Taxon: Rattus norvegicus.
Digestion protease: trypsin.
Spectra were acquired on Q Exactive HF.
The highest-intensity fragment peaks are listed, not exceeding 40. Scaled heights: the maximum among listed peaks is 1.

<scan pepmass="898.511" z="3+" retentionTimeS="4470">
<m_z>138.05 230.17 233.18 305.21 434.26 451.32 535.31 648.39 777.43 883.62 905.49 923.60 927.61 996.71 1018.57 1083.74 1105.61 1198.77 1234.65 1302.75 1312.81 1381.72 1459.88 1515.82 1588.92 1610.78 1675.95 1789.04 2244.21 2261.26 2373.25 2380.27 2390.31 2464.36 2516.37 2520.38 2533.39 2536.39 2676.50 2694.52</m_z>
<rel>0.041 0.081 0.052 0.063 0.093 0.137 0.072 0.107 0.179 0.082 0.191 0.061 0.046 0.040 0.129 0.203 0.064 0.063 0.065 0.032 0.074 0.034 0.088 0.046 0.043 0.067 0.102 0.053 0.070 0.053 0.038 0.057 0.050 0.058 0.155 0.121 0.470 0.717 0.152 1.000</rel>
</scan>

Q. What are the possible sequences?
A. [+304.2071]-ETLEQLSEFNDSLK[+304.2071]K[+304.2071]
P(correct): 0.99
Other candidates: none close

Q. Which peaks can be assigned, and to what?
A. 305.21 -> whole tag, 434.26 -> b1, 451.32 -> y1, 535.31 -> b2, 648.39 -> b3, 777.43 -> b4, 883.62 -> y2, 905.49 -> b5, 996.71 -> y3, 1018.57 -> b6, 1083.74 -> y4, 1105.61 -> b7, 1198.77 -> y5, 1234.65 -> b8, 1312.81 -> y6, 1381.72 -> b9, 1459.88 -> y7, 1588.92 -> y8, 1610.78 -> b11, 1675.95 -> y9, 1789.04 -> y10

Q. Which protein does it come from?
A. Protein LZIC (Lzic, Q5PQN7), residues 48 to 62.